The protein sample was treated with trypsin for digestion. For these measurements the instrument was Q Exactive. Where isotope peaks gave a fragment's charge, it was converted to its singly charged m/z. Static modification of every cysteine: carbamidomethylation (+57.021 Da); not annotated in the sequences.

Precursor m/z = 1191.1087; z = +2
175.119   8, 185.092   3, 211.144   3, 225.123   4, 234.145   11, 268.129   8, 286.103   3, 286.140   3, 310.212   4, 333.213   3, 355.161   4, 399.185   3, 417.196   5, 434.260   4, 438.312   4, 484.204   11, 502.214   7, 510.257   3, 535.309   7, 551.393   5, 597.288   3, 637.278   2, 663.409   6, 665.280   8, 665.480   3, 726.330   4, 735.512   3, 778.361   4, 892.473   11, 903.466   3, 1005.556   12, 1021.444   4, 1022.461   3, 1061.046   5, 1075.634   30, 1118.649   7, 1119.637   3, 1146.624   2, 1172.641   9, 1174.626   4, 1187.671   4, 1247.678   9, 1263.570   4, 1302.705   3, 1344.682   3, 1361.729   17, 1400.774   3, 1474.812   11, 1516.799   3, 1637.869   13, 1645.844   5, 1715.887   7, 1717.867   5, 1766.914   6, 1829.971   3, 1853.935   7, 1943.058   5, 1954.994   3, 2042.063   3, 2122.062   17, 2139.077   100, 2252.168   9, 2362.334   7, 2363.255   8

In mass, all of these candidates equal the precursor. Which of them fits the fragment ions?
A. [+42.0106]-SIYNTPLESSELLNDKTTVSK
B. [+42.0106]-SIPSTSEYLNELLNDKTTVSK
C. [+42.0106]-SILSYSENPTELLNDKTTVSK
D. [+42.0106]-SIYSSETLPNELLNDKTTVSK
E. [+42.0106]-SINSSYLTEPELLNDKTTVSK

Pick B, [+42.0106]-SIPSTSEYLNELLNDKTTVSK.

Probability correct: 99%
Assignments: 2139.077 -> y19+ | 1361.729 -> y12+ | 2122.062 -> y19-NH3+ | 1637.869 -> y14+ | 1005.556 -> y9+ | 1474.812 -> y13+ | 892.473 -> y8+ | 234.145 -> y2+ | 2252.168 -> y20+ | 1247.678 -> y11+ | 665.280 -> int PSTSEY | 268.129 -> int PST-H2O | 1853.935 -> y16+ | 535.309 -> y5+ | 502.214 -> int PSTSE | 1118.649 -> y10+ | 663.409 -> y6+ | 1766.914 -> y15+ | 1061.046 -> y19-H2O++ | 1263.570 -> b11+ | 726.330 -> b7-H2O+ | 434.260 -> y4+ | 225.123 -> b2-H2O+ | 597.288 -> b6-H2O+ | 333.213 -> y3+ | 510.257 -> b5-H2O+ | 185.092 -> int PS | 286.140 -> int PST | 1954.994 -> y17+ | 211.144 -> int IP